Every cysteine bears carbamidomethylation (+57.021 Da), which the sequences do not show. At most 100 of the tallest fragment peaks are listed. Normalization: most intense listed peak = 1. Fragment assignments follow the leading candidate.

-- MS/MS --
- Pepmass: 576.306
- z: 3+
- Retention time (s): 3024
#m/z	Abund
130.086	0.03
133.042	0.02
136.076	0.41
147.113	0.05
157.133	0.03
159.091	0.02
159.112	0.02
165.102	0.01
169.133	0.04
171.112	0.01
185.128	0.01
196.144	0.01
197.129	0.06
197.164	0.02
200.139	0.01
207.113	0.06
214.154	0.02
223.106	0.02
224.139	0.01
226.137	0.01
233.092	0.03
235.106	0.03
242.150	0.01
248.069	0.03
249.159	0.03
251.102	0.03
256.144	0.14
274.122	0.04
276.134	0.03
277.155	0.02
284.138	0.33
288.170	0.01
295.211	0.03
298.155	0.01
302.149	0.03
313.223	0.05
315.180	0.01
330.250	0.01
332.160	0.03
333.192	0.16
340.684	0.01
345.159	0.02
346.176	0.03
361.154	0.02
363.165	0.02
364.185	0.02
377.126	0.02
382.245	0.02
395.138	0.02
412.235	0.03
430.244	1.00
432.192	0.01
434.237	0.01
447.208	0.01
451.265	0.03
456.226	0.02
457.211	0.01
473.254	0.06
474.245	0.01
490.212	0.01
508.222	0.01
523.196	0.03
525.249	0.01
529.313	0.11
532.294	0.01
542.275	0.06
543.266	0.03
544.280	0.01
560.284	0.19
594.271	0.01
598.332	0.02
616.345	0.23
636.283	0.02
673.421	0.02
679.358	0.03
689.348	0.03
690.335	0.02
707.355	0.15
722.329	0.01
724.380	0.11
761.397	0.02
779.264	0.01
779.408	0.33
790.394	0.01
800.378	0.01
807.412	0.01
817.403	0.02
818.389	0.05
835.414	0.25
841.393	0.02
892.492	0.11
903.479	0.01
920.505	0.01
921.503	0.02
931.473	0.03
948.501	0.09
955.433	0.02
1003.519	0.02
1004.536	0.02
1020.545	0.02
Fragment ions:
* 430.244 = y3+
* 136.076 = Y immonium
* 779.408 = y6+
* 284.138 = PW internal
* 835.414 = b7+
* 616.345 = y5+
* 560.284 = b5+
* 333.192 = y2+
* 707.355 = b6+
* 256.144 = PW-CO internal
* 892.492 = y7+
* 529.313 = y4+
* 948.501 = b8+
* 542.275 = b5-H2O+
* 473.254 = b4+
* 197.129 = VP internal
* 207.113 = y3-NH3++
* 313.223 = b3+
* 147.113 = y1+
* 818.389 = b7-NH3+
* 274.122 = LC internal
* 169.133 = VP-CO internal
* 276.134 = FQ internal
* 249.159 = IY-CO internal
* 523.196 = CSFQ internal
* 412.235 = y3-H2O+
* 295.211 = b3-H2O+
* 931.473 = b8-NH3+
* 248.069 = CS internal
* 679.358 = a6+
* 233.092 = YS-H2O internal
* 689.348 = b6-H2O+
* 251.102 = YS internal
* 346.176 = IYS-H2O internal
* 157.133 = AL-CO internal
* 130.086 = y1-NH3+
* 235.106 = SF internal
* 223.106 = YS-CO internal
* 133.042 = C(cam) immonium
* 395.138 = CSF internal
* 456.226 = b4-NH3+
* 363.165 = SFQ internal
* 1003.519 = y8-NH3+
* 345.159 = ALC internal
* 817.403 = b7-H2O+
* 159.091 = W immonium
* 361.154 = LCS internal
* 277.155 = IY internal
* 377.126 = CSF-H2O internal
* 1020.545 = y8+
* 364.185 = IYS internal
* 598.332 = y5-H2O+
* 761.397 = y6-H2O+
* 214.154 = QI-CO internal
* 315.180 = y2-H2O+
* 532.294 = a5+
* 242.150 = QI internal
* 200.139 = b2+
* 920.505 = a8+
* 185.128 = AL internal
* 508.222 = LCSF internal
* 432.192 = ALCS internal
* 807.412 = a7+
Peptide matches: {"KALCSFQIYSVPWK": "99%"}
Modified residues: only the fixed ones; Theoretical neutral mass: 1725.8912 Da; Share of listed intensity explained: 88%; Bond coverage: 12 of 13; Observed mass: 1725.896 Da; Order not shown by the fragments: K1-A2

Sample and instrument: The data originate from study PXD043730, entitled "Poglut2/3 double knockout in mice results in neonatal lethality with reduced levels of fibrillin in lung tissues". The sample material stems from Mus musculus. The proteins had been digested by trypsin. The instrument in this experiment was Q Exactive; ions were fragmented by HCD.